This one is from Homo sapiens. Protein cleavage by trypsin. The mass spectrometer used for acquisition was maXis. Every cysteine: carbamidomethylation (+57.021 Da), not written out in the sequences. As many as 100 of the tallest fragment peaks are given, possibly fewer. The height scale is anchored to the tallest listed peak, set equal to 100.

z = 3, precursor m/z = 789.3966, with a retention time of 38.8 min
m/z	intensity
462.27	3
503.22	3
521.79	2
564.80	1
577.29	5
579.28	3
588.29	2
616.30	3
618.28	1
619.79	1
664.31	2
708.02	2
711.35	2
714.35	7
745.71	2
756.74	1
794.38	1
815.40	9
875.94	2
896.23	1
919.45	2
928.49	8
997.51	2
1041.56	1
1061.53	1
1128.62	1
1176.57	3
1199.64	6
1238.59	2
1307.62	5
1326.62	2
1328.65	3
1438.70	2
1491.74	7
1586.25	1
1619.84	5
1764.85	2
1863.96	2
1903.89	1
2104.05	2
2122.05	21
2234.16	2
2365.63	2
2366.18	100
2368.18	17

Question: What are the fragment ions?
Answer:
ion	m/z
y_4	462.27
b_4	503.22
y_10^2+	564.80
y_5	577.29
b_5	616.30
b_10^2+	619.79
y_18^3+	708.02
y_6	714.35
y_19^3+	745.71
y_7	815.40
y_15^2+	875.94
y_8	928.49
y_9	1041.56
y_18^2+	1061.53
y_11	1199.64
b_10	1238.59
b_12	1438.70
y_13	1491.74
y_14	1619.84
y_16	1863.96
y_18-18	2104.05
y_18	2122.05
parent	2366.18

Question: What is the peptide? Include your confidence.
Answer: MLEEIMKYEASILTHDSSIR
P(correct): 99%